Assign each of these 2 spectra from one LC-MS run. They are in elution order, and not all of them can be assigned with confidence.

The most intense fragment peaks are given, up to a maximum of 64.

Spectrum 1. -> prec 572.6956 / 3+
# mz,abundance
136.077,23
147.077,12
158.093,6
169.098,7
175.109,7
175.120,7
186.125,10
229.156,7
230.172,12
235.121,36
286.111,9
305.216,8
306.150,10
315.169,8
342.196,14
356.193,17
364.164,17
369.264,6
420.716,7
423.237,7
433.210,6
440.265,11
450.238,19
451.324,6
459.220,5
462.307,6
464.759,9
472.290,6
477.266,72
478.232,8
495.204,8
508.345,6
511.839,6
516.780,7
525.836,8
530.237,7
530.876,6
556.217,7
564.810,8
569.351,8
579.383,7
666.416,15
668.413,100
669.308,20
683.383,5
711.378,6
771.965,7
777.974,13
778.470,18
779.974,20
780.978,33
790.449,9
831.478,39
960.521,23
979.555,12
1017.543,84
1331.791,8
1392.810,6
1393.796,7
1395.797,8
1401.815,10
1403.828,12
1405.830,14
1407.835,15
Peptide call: (tmtpro)-K(tmtpro)ANQSAGK(tmtpro) (confidence 0.80)
Measured neutral mass: 1715.065 Da
Ion assignments: 451.32 = y1, 508.35 = y2, 579.38 = y3, 666.42 = y4, 979.56 = y7, 369.26 = b1(2+), 525.84 = b4(2+), 569.35 = b5(2+), 305.22 = tag ion

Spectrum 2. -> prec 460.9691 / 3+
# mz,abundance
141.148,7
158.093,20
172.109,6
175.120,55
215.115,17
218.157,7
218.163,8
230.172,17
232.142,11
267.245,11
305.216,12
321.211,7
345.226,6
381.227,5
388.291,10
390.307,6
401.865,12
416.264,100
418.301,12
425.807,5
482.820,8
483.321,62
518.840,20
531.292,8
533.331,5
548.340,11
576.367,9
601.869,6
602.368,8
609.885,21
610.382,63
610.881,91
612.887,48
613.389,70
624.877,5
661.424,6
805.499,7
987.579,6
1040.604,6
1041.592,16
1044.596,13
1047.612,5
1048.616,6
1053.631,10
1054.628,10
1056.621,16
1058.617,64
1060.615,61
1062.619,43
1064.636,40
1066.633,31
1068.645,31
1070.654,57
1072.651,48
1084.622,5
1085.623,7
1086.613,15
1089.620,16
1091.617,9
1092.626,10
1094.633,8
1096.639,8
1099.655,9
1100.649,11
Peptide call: (tmtpro)-IK(tmtpro)DAIGR (confidence 0.45); alternatively (tmtpro)-LK(tmtpro)DAIGR (confidence 0.45)
These differ only by I and L, which have the same mass.
Measured neutral mass: 1379.885 Da
Ion assignments, assuming the first: 175.12 = y1, 232.14 = y2, 345.23 = y3, 416.26 = y4, 531.29 = y5, 418.30 = b1, 425.81 = b2(2+), 483.32 = b3(2+), 518.84 = b4(2+), 158.09 = y1-NH3, 215.12 = y2-NH3, 390.31 = a1, 305.22 = tag ion

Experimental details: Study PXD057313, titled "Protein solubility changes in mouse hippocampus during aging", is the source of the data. Sample from Mus musculus. Hippocampal tissue fractions run on short gels, in-gel trypsin digestion, TMT18-plex labelling, pooled, basic pH RP fractionation, nano C18 90 min gradient LC-MS/MS on Orbitrap Exploris 480, data-dependent HCD. The sample: run type: fraction series; material: hippocampus; fraction: 11. The sample was digested using trypsin. These are HCD spectra acquired on Orbitrap Exploris 480.